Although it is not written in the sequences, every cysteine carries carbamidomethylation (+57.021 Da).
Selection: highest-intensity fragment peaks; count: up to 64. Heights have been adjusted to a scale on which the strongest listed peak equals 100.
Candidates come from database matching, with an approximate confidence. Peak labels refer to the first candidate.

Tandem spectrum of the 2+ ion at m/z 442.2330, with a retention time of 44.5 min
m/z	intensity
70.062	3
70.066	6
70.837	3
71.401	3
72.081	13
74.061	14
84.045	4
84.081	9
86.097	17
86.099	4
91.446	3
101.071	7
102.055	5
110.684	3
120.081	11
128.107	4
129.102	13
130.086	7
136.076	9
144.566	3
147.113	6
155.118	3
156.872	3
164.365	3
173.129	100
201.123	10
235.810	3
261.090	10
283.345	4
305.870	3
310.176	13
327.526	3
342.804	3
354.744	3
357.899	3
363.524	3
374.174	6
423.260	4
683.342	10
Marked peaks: {"immonium V": 72.081, "a1": 74.061, "immonium E-18": 84.045, "immonium K-17": 84.081, "immonium L/I": 86.097, "immonium E": 102.055, "y1-18": 129.102, "y1-17": 130.086, "immonium Y": 136.076, "y1": 147.113, "a2": 173.129, "b2": 201.123, "int. EM": 261.090, "y2": 310.176, "int. EML": 374.174, "y3": 423.260, "y5": 683.342}
Candidate peptides:
* TVEMLYK (prob. 0.95)
Mods: none | Chemical formula: C40H66N8O12S | Theoretical neutral mass: 882.4521 Da | Mass error: -0.7 ppm | Cleavages seen: 4 of 6 | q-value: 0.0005 | Protein's organism: Dicentrarchus labrax | Observed mass: 882.451 Da | Order not shown by the fragments: T1-V2, E3-M4

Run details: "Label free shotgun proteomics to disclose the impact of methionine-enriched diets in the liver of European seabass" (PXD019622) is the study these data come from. organism=Dicentrarchus labrax. Sample details: material: liver; time: 85 days of feeding. The enzyme used for digestion was trypsin. For these measurements the instrument was Q Exactive.